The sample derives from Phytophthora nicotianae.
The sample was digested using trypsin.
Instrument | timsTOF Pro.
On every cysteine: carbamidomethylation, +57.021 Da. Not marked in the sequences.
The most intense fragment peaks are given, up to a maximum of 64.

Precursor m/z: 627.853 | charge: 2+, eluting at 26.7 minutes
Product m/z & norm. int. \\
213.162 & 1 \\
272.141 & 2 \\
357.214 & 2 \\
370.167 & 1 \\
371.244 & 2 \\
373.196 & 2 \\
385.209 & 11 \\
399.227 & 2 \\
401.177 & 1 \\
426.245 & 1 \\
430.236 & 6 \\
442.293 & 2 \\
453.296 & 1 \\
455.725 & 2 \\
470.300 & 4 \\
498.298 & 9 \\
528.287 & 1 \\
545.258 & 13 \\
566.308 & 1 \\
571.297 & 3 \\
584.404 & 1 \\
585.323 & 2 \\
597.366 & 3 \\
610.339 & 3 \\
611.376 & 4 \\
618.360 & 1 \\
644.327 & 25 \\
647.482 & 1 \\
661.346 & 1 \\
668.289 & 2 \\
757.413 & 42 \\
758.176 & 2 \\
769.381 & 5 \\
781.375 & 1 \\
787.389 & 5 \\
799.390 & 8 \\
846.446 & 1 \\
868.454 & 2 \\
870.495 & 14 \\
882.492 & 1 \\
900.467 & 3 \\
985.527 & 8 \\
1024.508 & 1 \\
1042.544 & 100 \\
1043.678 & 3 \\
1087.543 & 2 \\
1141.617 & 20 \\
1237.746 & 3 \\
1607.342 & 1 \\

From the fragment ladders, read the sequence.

With a charge of 2+, the precursor at m/z 627.853 amounts to 1253.691 Da as a neutral molecule.

From a start of water plus a proton (19.018), the y ions read from the C-terminal end:
y ion 430.236: +411.218 = a gap (residues unknown)
y ion 545.258: +115.022 = possibly D
y ion 644.327: +99.069 = V
y ion 757.413: +113.086 = L/I
y ion 870.495: +113.082 = L/I
y ion 985.527: +115.032 = D
y ion 1042.544: +57.017 = G
y ion 1141.617: +99.073 = V
Going from the last y ion to the whole peptide (MH+): 113.08 = L/I

b ions: N-terminus first, starting mass one proton (1.007):
b2 213.162: +212.155 = a mass that would fit L/I + V
b4 385.209: +172.047 = a mass that would fit D + G
b5 498.298: +113.089 = L/I
b6 611.376: +113.078 = L/I
b ion 882.492: +271.116 = a mass that would fit D + R
Last b ion to MH+ minus water: 354.20 = a gap (residues unknown)

The complement of y 430.236 lies 57.02 from b 882.492: G

Putting the steps together: LVGDLLV[115.022]G[354.20]. This is not a full sequence. Any L could be I.

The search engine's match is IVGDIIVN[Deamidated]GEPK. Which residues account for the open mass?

N[Deamidated] accounts for the 115.022 gap (calc. 115.027).
EPK accounts for the 354.20 gap (calc. 354.190).
The whole peptide comes to 1253.687 Da, against 1253.691 measured.

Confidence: 99%
What each peak is: 1042.544 -> y10; 757.413 -> y7; 644.327 -> y6; 1141.617 -> y11; 870.495 -> y8; 545.258 -> y5; 385.209 -> b4; 498.298 -> b5; 985.527 -> y9; 430.236 -> y4; 611.376 -> b6; 470.300 -> a5; 357.214 -> a4; 399.227 -> int(GDII); 882.492 -> b9; 213.162 -> b2